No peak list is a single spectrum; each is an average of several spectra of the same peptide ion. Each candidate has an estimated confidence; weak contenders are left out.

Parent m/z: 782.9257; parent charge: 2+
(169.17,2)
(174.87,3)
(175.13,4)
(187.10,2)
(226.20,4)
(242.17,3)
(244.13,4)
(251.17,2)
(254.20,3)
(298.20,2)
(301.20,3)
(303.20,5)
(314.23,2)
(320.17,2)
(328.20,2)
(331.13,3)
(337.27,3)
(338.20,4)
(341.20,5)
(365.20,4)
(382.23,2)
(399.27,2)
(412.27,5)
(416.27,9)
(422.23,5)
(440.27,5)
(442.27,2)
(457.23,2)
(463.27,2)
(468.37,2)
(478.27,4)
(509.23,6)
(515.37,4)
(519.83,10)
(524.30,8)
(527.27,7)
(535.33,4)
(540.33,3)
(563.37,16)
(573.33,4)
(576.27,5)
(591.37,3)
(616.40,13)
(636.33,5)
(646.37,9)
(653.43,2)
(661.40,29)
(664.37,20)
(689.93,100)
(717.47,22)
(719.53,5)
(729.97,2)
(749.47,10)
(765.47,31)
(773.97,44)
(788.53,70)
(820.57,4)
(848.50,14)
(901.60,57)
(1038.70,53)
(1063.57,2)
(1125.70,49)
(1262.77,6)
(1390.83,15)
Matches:
- GEGPVSHLATTVLQR | 0.99
Modified residues: none
Molecular formula: C67H113N21O22
Backbone bonds with an ion: 13 of 14
Source protein: Microsomal triglyceride transfer protein large subunit (Mttp, D4A1W8)
Protein positions: 496-510
Species: Rattus norvegicus
Stretches of unproven order: G1-E2
Identified fragments: b(2)-H2O (169.17), y(1) (175.13), b(2) (187.10), b(3)-H2O (226.20), b(3) (244.13), y(2) (303.20), b(4) (341.20), y(3)-NH3 (399.27), a(5) (412.27), y(3) (416.27), b(5)-H2O (422.23), b(5) (440.27), b(6)-H2O (509.23), y(4) (515.37), y(9) 2+ (519.83), b(6) (527.27), y(10) 2+ (563.37), y(5) (616.40), a(7) (636.33), b(7)-H2O (646.37), y(12) 2+ (661.40), b(7) (664.37), y(13) 2+ (689.93), y(6) (717.47), a(8) (749.47), precursor-H2O 2+ (773.97), y(7) (788.53), a(9) (820.57), b(9) (848.50), y(8) (901.60), y(9) (1038.70), y(10) (1125.70), b(13) (1262.77), b(14) (1390.83)

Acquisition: Organism(s): Rattus norvegicus. Tandem mass spectra were obtained by CID. Fragment masses are of low resolution, good to about 0.5 m/z.